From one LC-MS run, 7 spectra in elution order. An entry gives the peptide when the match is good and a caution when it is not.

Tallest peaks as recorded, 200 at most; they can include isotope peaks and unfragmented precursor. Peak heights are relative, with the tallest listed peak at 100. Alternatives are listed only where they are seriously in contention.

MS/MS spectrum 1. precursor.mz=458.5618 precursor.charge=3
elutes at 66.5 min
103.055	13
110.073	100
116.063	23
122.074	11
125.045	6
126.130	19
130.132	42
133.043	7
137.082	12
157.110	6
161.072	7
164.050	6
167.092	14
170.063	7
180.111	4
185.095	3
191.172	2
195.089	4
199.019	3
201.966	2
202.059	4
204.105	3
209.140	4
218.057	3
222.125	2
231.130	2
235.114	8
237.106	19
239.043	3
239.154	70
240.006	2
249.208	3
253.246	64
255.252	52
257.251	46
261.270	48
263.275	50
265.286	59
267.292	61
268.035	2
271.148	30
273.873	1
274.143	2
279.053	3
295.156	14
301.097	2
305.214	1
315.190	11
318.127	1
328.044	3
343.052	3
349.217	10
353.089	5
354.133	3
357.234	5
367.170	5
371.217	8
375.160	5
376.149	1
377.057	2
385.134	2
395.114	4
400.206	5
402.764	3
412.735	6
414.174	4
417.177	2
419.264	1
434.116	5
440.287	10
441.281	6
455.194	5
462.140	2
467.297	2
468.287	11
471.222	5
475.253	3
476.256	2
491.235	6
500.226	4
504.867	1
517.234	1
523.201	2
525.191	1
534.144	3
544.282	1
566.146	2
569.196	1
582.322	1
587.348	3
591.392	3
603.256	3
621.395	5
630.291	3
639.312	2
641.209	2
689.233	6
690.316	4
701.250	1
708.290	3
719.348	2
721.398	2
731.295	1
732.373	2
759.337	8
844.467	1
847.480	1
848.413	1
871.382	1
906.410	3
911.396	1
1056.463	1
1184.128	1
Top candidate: no peptide assigned

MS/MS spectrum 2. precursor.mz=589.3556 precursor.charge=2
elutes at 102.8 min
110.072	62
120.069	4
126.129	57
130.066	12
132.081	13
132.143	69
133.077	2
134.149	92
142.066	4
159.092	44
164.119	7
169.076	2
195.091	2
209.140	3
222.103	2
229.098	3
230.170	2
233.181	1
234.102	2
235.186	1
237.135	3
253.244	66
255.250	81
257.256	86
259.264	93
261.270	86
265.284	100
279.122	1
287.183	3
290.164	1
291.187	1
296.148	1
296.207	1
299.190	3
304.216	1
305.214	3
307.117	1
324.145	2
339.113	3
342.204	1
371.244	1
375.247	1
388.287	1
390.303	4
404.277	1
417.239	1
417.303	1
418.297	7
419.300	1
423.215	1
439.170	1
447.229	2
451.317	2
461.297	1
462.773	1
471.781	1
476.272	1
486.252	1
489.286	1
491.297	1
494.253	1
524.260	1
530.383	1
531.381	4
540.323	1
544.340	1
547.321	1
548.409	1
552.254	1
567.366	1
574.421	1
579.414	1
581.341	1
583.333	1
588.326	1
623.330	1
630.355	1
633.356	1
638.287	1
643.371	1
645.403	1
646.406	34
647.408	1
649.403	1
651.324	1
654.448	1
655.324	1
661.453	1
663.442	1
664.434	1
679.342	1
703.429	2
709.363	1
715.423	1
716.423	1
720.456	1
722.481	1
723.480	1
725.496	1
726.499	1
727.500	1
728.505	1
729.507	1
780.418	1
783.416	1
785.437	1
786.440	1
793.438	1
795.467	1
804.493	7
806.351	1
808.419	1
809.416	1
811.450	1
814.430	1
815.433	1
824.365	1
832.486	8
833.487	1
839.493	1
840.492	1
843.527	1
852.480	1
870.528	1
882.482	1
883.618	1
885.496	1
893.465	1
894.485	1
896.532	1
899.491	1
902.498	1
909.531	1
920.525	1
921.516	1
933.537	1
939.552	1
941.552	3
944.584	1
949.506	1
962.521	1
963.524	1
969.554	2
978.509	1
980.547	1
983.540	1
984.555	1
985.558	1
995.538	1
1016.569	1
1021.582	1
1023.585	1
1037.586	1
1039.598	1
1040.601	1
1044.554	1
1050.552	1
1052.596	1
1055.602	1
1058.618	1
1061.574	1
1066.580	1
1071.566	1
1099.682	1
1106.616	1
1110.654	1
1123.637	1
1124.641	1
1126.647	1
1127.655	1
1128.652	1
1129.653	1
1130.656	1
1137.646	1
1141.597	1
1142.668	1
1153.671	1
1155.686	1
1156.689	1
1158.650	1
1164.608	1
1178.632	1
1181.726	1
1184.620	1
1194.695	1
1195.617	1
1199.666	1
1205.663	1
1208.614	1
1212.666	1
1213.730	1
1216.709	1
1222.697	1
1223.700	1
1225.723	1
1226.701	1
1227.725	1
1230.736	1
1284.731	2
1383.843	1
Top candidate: no peptide assigned

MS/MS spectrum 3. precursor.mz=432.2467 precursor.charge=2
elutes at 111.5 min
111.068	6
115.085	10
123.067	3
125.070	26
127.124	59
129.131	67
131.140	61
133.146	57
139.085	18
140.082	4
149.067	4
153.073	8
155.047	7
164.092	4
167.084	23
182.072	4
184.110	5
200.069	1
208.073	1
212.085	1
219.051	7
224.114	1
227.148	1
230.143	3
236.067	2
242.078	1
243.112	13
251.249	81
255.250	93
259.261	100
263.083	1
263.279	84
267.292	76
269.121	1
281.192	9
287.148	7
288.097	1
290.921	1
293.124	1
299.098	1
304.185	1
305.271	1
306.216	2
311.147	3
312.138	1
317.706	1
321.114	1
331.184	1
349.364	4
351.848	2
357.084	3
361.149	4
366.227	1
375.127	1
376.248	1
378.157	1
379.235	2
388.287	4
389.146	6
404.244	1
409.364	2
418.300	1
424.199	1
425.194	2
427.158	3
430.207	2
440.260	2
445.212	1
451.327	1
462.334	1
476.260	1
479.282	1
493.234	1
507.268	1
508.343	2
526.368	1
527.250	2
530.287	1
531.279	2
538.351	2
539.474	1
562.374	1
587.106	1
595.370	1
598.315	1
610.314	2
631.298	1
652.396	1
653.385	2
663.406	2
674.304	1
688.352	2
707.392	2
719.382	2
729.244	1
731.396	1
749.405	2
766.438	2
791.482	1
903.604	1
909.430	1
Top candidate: none found

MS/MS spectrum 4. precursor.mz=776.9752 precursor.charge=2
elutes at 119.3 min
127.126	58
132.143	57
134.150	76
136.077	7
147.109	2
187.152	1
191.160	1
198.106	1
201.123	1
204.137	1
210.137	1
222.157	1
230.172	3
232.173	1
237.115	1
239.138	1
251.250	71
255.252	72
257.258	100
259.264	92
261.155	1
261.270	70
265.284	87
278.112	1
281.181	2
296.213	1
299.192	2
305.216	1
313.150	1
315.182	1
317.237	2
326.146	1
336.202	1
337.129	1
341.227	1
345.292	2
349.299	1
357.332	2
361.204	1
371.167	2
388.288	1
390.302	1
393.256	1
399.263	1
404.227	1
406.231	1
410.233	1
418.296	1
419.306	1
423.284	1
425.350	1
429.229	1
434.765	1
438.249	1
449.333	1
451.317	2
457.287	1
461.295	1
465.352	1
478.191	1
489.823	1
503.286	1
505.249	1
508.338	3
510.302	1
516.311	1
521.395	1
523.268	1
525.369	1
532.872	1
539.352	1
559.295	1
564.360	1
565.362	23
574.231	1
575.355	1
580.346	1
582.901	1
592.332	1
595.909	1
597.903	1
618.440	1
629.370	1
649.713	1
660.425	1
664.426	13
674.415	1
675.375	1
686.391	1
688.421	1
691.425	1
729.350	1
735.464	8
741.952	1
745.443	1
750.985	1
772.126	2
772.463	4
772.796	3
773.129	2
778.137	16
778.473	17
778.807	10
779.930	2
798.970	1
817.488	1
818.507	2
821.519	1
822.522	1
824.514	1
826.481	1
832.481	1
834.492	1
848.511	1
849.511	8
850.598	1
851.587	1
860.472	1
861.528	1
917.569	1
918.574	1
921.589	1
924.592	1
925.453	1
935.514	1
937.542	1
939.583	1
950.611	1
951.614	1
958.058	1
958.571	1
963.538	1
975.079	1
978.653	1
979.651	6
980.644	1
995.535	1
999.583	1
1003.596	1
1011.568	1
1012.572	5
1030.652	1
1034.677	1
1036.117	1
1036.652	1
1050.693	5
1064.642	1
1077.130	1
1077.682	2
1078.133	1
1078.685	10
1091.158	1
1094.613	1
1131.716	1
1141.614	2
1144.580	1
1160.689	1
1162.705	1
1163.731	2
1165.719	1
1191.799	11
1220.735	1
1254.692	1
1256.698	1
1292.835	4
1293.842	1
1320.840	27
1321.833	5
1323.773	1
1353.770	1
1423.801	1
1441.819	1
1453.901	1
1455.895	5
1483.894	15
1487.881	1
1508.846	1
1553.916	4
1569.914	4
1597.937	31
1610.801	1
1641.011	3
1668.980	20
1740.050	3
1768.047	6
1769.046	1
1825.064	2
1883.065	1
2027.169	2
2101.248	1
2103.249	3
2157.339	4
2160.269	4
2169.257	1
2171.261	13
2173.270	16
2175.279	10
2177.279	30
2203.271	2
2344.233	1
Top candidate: unknown

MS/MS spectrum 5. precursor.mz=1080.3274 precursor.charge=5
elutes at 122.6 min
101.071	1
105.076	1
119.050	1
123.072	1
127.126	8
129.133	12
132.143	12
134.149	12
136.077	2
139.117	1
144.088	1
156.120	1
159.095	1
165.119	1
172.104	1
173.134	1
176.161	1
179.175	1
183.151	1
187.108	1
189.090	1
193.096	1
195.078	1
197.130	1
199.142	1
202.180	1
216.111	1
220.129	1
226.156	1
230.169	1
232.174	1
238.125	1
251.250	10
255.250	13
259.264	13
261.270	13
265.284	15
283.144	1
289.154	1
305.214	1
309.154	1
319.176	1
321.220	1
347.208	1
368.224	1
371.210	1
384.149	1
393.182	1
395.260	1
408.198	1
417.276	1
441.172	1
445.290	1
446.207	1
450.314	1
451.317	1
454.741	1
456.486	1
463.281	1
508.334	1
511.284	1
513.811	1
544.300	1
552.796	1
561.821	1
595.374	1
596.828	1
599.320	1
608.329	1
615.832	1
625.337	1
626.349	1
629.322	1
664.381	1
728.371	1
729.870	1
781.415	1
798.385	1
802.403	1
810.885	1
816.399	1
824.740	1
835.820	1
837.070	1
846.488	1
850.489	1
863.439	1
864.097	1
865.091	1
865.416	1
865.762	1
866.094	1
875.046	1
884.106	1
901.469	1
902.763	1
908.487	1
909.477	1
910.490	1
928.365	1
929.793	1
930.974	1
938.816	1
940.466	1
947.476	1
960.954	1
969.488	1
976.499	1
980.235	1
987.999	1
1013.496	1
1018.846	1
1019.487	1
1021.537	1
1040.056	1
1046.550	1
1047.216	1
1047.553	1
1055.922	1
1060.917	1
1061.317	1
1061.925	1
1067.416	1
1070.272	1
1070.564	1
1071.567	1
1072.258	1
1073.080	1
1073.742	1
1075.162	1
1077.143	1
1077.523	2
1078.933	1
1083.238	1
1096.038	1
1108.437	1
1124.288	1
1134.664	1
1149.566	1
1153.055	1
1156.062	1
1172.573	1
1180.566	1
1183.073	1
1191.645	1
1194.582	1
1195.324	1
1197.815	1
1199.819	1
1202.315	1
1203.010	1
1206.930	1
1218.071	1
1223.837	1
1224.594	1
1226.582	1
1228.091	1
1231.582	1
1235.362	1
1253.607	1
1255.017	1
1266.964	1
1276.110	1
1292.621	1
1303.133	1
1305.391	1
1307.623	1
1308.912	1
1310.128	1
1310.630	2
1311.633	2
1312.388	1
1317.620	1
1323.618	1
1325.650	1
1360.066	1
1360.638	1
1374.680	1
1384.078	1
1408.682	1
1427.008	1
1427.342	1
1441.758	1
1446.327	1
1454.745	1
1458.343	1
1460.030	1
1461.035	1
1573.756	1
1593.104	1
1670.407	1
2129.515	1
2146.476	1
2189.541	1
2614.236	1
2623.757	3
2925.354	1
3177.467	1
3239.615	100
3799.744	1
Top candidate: unknown

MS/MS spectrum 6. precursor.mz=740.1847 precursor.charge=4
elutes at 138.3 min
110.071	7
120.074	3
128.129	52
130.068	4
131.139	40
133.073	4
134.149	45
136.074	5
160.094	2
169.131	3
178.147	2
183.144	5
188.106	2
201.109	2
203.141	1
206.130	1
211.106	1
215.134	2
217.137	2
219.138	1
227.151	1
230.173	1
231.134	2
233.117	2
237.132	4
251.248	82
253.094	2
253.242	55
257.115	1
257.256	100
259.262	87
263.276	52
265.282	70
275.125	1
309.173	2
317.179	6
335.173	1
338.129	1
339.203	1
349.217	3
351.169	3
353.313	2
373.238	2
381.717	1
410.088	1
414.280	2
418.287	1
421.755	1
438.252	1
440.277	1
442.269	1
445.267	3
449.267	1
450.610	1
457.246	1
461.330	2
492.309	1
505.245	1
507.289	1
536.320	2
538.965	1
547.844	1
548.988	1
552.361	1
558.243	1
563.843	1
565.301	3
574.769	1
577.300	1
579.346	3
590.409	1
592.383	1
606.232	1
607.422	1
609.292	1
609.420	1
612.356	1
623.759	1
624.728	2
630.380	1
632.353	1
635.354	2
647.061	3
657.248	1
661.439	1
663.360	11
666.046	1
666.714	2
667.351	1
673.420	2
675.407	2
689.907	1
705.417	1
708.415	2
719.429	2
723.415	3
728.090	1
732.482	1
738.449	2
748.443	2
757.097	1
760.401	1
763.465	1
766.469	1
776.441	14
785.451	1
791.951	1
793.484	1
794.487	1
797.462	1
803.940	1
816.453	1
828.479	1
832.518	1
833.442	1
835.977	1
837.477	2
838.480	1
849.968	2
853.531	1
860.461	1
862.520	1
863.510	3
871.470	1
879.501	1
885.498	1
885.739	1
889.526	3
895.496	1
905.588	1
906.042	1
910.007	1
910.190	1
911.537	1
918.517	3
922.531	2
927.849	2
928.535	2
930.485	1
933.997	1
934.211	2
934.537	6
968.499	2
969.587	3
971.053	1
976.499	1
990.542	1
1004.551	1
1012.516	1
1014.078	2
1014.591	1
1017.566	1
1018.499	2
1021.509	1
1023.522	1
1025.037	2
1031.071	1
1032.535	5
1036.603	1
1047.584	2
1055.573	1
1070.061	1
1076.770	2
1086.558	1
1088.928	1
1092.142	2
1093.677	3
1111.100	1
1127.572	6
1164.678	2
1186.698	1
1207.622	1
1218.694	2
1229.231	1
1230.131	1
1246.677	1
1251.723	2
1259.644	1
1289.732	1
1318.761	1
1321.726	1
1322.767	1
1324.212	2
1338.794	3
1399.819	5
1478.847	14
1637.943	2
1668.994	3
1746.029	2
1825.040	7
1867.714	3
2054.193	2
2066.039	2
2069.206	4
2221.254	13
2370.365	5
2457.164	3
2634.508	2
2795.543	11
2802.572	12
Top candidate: (tmtpro)-GSDVIIMLVGNK(tmtpro)TDLADK(tmtpro)R (very low, 30%)
Peak assignments: 128.129 [reporter]; 134.149 [reporter]; 131.139 [reporter]; 776.441 [b_5]; 663.360 [b_4]; 1825.040 [y_11]; 2069.206 [y_13]; 445.267 [y_5-NH3^2]; 1668.994 [y_9]; 863.510 [y_10^2]; 889.526 [b_6]; 969.587 [y_12^2]; 928.535 [b_18^3]; 607.422 [y_2]; 705.417 [y_3-NH3]; 203.141 [y_2^3]; 728.090 [y_14^3]; 1004.551 [y_6-NH3]; 793.484 [y_4]; 449.267 [b_2]; 1289.732 [b_10]; 1017.566 [b_14-H2O^2]; 794.487 [y_4 iso1]

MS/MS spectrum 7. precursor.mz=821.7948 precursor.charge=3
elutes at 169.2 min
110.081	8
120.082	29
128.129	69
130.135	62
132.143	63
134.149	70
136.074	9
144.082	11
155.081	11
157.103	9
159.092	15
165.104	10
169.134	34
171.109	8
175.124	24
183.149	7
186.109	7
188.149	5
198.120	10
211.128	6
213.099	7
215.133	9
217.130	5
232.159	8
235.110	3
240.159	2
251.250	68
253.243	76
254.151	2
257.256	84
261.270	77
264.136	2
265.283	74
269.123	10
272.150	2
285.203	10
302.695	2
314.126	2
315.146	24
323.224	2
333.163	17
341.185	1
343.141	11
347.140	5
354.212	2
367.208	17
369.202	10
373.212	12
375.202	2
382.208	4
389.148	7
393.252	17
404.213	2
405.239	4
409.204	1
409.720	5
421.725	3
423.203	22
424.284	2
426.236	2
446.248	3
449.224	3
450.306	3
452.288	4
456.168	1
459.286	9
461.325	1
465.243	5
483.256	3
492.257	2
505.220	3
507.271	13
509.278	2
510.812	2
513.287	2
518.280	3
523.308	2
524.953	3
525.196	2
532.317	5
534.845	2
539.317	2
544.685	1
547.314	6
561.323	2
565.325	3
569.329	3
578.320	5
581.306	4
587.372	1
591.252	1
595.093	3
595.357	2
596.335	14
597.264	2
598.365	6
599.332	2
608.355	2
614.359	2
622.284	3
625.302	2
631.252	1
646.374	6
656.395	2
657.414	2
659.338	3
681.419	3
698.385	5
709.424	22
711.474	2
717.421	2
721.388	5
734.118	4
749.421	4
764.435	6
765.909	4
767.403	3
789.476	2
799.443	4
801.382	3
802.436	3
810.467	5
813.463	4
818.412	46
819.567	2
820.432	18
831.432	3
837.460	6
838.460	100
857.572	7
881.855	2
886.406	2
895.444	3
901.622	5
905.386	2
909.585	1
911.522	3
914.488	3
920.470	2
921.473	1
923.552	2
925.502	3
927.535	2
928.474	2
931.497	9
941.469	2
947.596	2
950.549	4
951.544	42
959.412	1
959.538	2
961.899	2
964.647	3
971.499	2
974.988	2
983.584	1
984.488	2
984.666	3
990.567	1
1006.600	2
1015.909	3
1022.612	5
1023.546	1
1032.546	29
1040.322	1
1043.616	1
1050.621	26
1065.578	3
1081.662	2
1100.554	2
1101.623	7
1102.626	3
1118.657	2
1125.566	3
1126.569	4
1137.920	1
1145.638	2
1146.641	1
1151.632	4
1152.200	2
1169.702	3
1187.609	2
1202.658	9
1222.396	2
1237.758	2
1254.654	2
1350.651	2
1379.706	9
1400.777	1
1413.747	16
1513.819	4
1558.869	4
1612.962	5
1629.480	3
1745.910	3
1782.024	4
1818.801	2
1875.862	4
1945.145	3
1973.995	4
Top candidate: no peptide assigned

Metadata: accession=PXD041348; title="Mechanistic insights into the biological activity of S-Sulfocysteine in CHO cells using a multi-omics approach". The sample derives from Cricetulus griseus. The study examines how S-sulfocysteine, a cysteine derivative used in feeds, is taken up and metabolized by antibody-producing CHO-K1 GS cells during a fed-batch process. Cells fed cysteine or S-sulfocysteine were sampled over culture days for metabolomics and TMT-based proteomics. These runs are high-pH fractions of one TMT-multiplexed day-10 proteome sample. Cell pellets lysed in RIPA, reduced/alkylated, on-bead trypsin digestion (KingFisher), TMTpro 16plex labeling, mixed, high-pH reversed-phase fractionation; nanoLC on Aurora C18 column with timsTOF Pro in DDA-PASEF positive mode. Sample conditions: run type: fraction series; strain: CHO-K1 GS; material: cells; extract: tryptic peptides, high pH reversed-phase fraction; fraction: fraction 4. The digest was prepared with trypsin. Spectra were acquired on timsTOF Pro.